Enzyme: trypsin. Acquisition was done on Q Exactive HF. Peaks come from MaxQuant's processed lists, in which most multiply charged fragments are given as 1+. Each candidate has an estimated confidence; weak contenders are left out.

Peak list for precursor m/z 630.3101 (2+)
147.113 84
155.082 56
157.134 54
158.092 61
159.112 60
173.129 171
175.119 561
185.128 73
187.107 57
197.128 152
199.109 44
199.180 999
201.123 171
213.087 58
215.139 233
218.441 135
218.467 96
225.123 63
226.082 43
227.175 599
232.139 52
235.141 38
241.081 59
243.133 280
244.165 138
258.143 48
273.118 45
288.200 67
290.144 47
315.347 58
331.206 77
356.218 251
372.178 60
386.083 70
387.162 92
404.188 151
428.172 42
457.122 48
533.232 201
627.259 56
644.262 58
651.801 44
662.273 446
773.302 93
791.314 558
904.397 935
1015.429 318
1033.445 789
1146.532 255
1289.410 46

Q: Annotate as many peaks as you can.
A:
175.119 y1 +R
290.144 y2 +D
404.188 y3 +N
533.232 y4 +E
662.273 y5 +E
791.314 y6 +E
904.397 y7 +L
1033.445 y8 +E
1146.532 y9 +L
227.175 b2 +IL
356.218 b3 +E
158.092 y1-NH3
273.118 y2-NH3
387.162 y3-NH3
644.262 y5-H2O
773.302 y6-H2O
1015.429 y8-H2O
199.180 a2
215.139 LE-CO internal
225.123 LE-H2O internal
243.133 LE internal
372.178 ELE internal

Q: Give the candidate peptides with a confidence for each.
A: ILELEEENDR
Confidence in the match: secure

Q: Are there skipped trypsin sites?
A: Count: 0.

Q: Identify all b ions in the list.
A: b2 and b3.